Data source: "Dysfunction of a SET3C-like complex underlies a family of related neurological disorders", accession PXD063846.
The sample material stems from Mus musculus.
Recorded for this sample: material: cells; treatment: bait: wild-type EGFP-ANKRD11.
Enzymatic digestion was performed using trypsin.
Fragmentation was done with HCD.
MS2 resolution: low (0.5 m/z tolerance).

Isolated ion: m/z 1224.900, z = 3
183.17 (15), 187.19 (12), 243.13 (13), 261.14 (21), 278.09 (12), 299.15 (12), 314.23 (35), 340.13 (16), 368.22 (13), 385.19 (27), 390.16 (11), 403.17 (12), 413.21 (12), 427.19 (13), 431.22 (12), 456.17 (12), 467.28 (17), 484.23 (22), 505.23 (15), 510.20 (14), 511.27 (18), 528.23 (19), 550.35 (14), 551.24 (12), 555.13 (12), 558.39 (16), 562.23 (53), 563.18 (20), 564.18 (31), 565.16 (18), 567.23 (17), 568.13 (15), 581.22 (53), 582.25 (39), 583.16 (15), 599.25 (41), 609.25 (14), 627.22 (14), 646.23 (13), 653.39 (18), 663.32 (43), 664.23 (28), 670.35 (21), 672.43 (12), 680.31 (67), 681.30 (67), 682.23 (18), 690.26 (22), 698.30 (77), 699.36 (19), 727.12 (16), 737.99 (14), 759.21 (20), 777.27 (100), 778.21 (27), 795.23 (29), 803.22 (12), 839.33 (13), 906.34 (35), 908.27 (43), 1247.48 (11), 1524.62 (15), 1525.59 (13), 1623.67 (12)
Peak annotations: [(261.14, "y2 +NK"), (390.16, "y3 +E"), (505.23, "y4 +D"), (562.23, "y5 +G"), (690.26, "y6 +Q"), (777.27, "y7 +S"), (906.34, "y8 +E"), (1247.48, "y11 +MPL"), (1524.62, "y13 +YN"), (1623.67, "y14 +V"), (528.23, "b5"), (599.25, "b6 +A"), (698.30, "b7 +V"), (243.13, "y2-H2O"), (759.21, "y7-H2O"), (511.27, "b5-NH3"), (581.22, "b6-H2O"), (680.31, "b7-H2O"), (908.27, "b17-H2O²⁺"), (187.19, "a2"), (670.35, "a7"), (510.20, "b5-H2O or y9²⁺"), (563.18, "y5 isotope"), (699.36, "b7 isotope"), (778.21, "y7 isotope"), (1525.59, "y13 isotope")]
Rank 1: TIANQAVPFSAC(+57.02)TMLLDSEVYNMPLESQGDENK
Confidence: 99%
Modifications: carbamidomethylation on C12
Chemical formula: C156H246N40O56S3
Calculated monoisotopic mass: 3671.6794 Da
Explained intensity: 51%
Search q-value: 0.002
Protein's organism: Mus musculus
Measured neutral mass: 3671.678 Da